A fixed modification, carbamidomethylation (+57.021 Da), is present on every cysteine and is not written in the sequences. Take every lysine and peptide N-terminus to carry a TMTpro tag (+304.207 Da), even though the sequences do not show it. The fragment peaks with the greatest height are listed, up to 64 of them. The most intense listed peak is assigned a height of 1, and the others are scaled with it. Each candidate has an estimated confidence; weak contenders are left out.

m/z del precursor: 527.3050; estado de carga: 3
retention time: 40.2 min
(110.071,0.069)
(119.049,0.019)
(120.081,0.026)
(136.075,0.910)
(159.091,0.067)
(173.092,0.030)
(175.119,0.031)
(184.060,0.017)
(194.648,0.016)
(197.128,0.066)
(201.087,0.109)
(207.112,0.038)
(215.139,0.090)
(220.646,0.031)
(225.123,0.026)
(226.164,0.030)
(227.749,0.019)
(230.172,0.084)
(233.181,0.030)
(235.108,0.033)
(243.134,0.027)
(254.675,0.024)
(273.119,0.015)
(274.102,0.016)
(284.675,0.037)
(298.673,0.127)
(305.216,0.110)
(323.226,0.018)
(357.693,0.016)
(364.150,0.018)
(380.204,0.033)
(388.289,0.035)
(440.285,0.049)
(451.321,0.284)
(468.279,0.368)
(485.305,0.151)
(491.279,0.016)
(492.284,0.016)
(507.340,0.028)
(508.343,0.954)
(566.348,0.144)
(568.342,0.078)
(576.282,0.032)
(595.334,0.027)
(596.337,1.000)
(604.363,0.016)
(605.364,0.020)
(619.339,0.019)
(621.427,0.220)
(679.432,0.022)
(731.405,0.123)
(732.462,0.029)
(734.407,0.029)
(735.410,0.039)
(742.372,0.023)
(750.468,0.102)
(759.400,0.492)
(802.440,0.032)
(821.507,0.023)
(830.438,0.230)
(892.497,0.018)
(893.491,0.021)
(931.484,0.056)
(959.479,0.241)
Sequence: YQYAELGK
Probability: 99%
Also possible: none
PTMs: only the fixed ones
Formula: C61[13C]14H116N12[15N]4O20
Theoretical neutral mass: 1578.8903 Da
Error: +1.8 ppm
Share of listed intensity explained: 81%
Cleavages seen: 7 of 7
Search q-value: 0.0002
Precursor neutral mass: 1578.893 Da
Assigned peaks:
136.075,immonium Y
173.092,internal AE-CO
201.087,internal AE
207.112,internal YA-CO
215.139,internal EL-CO
225.123,internal EL-H2O
226.164,y(1)++
235.108,internal YA
243.134,internal EL
254.675,y(2)++
305.216,whole tag
364.150,internal YAE
440.285,a(1)+
451.321,y(1)+
468.279,b(1)+
508.343,y(2)+
568.342,a(2)+
596.337,b(2)+
621.427,y(3)+
731.405,a(3)+
732.462,y(4)-H2O+
742.372,b(3)-NH3+
750.468,y(4)+
759.400,b(3)+
802.440,a(4)+
821.507,y(5)+
830.438,b(4)+
931.484,a(5)+
959.479,b(5)+

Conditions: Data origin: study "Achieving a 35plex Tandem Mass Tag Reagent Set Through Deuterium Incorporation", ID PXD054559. Sample: Homo sapiens. Sample conditions: material: cells. Protease for the digest: trypsin. The fragmentation method was HCD.